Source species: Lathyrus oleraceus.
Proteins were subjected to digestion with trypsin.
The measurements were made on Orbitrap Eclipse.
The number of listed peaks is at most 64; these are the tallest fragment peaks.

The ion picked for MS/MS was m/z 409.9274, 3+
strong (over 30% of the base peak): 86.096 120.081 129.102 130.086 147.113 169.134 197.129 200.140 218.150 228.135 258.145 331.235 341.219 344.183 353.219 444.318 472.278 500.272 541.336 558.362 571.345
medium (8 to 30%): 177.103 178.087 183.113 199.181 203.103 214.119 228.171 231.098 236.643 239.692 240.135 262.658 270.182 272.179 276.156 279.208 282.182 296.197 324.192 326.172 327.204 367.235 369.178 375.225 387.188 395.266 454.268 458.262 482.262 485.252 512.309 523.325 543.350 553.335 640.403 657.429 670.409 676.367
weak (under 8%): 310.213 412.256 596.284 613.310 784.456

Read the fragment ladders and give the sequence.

The uncharged mass of the precursor at m/z 409.9274 (3+) is 1226.760 Da.

Stepping through the y ions from the C-terminus, beginning from water plus a proton (19.018):
y1 147.113: +128.095 = K
y2 218.150: +71.037 = A
y3 331.235: +113.085 = L/I
y4 444.318: +113.083 = L/I
y5 558.362: +114.044 = N
y6 657.429: +99.067 = V
From the final y ion to the whole peptide (MH+): 570.34 = a stretch that the mass alone does not identify

b ions, from the N-terminus, starting at a proton (1.007):
b2 228.171: +227.164 = a gap (could be K + V, in either order)
b4 458.262: +230.091 = a gap (could be E + T, or M + V, in either order)
b5 571.345: +113.083 = L/I
b6 670.409: +99.064 = V
b7 784.456: +114.047 = N

These singly charged ions give only part of the sequence: [gap 227.164][gap 230.091]LVNLLAK. L is written for L/I.

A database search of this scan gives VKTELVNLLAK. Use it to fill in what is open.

- VK: calculated 227.163, observed 227.164
- TE: calculated 230.090, observed 230.091
The whole peptide comes to 1226.760 Da, against 1226.760 measured.

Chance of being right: 99%
What each peak is:
* 147.113 = y1
* 218.150 = y2
* 331.235 = y3
* 444.318 = y4
* 558.362 = y5
* 657.429 = y6
* 228.171 = b2
* 458.262 = b4
* 571.345 = b5
* 670.409 = b6
* 784.456 = b7
* 541.336 = b10++
* 129.102 = y1-H2O
* 130.086 = y1-NH3
* 200.140 = y2-H2O
* 640.403 = y6-NH3
* 553.335 = b5-H2O
* 543.350 = a5
* 326.172 = int. TEL-H2O
* 327.204 = int. LVN
* 341.219 = int. NLL
* 344.183 = int. TEL
* 412.256 = int. NLLA
* 472.278 = int. KTEL
* 86.096 = immonium L/I